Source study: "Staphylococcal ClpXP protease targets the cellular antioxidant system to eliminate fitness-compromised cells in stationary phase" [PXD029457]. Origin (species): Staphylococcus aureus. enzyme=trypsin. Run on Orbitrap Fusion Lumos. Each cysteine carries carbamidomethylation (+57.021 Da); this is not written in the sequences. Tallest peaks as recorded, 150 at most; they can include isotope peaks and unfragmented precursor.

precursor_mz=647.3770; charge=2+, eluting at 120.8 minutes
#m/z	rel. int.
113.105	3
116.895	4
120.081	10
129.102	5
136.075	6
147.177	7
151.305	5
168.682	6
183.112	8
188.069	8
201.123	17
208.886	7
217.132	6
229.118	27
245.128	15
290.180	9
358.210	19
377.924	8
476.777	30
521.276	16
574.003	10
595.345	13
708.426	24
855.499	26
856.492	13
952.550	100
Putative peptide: LDIPFIYLTAK (99%)
Mods: none | Molecular formula: C64H100N12O16 | Theoretical neutral mass: 1292.7380 Da | Explained intensity: 78% | Backbone bonds with an ion: 5 of 10 | Protein match: Response regulator SaeR (saeR, Q99VR7)
Fragment ions:
* 595.35 = y5
* 708.43 = y6
* 855.50 = y7
* 952.55 = y8
* 476.78 = y8^2
* 229.12 = b2
* 129.10 = y1-18
* 201.12 = a2
* 217.13 = int. PF-28
* 245.13 = int. PF
* 358.21 = int. IPF
* 521.28 = int. PFIY
* 120.08 = Imm-F
* 136.08 = Imm-Y